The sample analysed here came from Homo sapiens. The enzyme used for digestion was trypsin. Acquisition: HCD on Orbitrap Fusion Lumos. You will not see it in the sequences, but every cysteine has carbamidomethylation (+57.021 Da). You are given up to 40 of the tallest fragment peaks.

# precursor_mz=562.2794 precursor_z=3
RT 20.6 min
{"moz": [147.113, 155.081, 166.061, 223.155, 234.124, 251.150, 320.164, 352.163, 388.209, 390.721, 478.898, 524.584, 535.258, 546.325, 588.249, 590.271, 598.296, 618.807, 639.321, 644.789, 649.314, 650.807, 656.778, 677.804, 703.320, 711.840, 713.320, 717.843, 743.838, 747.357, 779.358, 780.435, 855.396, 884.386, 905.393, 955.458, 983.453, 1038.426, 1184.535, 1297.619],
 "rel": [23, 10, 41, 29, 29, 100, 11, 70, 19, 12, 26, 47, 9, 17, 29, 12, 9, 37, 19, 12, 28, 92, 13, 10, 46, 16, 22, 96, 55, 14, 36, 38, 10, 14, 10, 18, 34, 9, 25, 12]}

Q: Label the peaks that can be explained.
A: {"147.113": "y1 +K", "546.325": "y5", "780.435": "y7 +PH", "390.721": "y7^2", "535.258": "y9^2 +EC", "1184.535": "y10 +D", "1297.619": "y11 +L", "649.314": "y11^2", "717.843": "y12^2 +H", "478.898": "y12^3", "524.584": "y13^3 +H", "251.150": "b2 +IH", "388.209": "b3 +H", "905.393": "b7", "677.804": "b11^2", "713.320": "b12^2 +A", "223.155": "a2"}

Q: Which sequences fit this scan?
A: IHHLDECPHSQALK (high)